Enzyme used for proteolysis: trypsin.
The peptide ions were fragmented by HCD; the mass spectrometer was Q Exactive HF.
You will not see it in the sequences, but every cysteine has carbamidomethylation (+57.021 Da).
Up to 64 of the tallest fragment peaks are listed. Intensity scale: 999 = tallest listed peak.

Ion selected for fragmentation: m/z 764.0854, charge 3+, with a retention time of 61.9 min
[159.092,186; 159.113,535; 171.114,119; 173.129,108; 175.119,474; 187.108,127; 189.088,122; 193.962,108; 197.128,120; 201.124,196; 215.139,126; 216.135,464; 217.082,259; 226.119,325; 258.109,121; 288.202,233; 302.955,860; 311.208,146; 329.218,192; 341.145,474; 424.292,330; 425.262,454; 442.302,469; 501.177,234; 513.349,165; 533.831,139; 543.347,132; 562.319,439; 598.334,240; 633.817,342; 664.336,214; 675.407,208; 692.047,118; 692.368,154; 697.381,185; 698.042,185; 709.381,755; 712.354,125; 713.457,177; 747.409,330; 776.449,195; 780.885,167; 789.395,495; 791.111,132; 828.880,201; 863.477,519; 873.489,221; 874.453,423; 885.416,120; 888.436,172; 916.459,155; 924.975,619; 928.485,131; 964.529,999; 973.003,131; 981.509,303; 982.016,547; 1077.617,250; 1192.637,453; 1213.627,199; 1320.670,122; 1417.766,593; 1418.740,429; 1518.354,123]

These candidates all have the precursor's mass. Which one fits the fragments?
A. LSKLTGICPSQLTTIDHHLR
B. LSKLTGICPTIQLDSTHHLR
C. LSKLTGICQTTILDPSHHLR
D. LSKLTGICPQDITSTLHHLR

D, sequence LSKLTGICPQDITSTLHHLR.

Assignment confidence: secure
Explained peaks: int. GI (171.114); a2 (173.129); y1 (175.119); int. TS (189.088); int. LT-H2O (197.128); b2 (201.124); int. LT (215.139); int. SK (216.135); int. PQ (226.119); y2 (288.202); b3-H2O (311.208); b3 (329.218); int. PQD (341.145); b4-H2O (424.292); y3 (425.262); b4 (442.302); int. CPQD (501.177); b5 (543.347); y4 (562.319); y5 (675.407); y18+++ (697.381); y12++ (709.381); b7 (713.457); y6 (776.449); y13-NH3++ (780.885); y13++ (789.395); y7 (863.477); b8 (873.489); y15++ (874.453); y16-NH3++ (916.459); y16++ (924.975); y8 (964.529); y17-NH3++ (973.003); y17++ (981.509); y17++ iso1 (982.016); y9 (1077.617); y10 (1192.637); b11 (1213.627); y12 (1417.766)